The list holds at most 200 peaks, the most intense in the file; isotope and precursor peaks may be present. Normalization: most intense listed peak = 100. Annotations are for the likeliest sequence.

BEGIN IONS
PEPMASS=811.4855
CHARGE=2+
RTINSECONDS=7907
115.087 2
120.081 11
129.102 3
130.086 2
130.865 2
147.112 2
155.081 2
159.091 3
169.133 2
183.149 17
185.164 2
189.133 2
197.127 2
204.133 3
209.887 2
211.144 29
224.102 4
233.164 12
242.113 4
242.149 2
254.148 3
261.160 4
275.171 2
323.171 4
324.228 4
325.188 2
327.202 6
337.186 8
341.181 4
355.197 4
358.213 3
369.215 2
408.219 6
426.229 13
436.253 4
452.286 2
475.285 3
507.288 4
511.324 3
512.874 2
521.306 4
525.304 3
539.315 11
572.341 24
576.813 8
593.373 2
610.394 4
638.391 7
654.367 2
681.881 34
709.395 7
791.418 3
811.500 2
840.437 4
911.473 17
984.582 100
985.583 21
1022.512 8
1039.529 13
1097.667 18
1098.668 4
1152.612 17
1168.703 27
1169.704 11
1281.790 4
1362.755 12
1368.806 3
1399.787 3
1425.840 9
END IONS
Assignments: y1+ +R(me) 189.13; y9+ 984.58; y10+ +L 1097.67; y11+ +A 1168.70; y12+ +I 1281.79; y13+ +S 1368.81; y14+ +G 1425.84; b2+ +VP 197.13; b3+ +G 254.15; b4+ +S 341.18; b6+ +IA 525.30; b7+ +L 638.39; b4-H2O+ 323.17; b5-H2O+ 436.25; b6-H2O+ 507.29; a2+ 169.13; a7+ 610.39; int PGS-H2O 224.10; int PGS 242.11; int PVQ 325.19; int PGSI 355.20; int PVQTL 539.32; y9+ iso1 985.58; y10+ iso1 1098.67; y11+ iso1 1169.70
Top hit: VPGSIALPVQTLVSAR(me)
P(correct): 40%

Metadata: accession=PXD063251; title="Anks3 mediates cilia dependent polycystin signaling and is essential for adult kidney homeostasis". Sampled organism(s): Mus musculus. Protease used: trypsin. Spectra from Q Exactive Plus.